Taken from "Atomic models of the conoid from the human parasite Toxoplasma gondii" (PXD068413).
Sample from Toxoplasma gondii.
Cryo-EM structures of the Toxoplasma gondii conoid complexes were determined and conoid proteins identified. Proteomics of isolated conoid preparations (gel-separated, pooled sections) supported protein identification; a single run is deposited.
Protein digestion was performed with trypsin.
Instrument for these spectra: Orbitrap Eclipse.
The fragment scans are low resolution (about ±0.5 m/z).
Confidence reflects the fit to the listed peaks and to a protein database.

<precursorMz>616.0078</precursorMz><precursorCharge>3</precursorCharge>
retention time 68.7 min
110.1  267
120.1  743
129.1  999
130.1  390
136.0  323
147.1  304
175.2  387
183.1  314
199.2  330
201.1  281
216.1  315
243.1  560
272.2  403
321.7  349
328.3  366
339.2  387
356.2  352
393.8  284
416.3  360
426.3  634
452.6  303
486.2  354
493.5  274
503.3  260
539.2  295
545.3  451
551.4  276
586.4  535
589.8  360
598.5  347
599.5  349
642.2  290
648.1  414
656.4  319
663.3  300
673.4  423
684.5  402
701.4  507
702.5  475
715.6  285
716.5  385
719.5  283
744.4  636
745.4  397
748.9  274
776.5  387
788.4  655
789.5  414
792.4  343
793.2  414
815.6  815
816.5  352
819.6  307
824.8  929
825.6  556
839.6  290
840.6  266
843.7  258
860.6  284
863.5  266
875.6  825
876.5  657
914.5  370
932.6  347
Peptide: EKVVAEYLVAAQEAAVR (high, 99%)
Precursor error: +1.1 ppm
Explained intensity: 19%
Cleavages seen: 9 of 16
Taxon: Toxoplasma gondii
Residues whose order the peaks leave open: E1-E6, A14-V16
Fragment annotation: 136.0 imm Y, 175.2 y1, 416.3 y4, 545.3 y5, 656.4 b6, 673.4 y6, 744.4 y7, 815.6 y8, 816.5 y8 iso1, 819.6 b7, 914.5 y9, 932.6 b8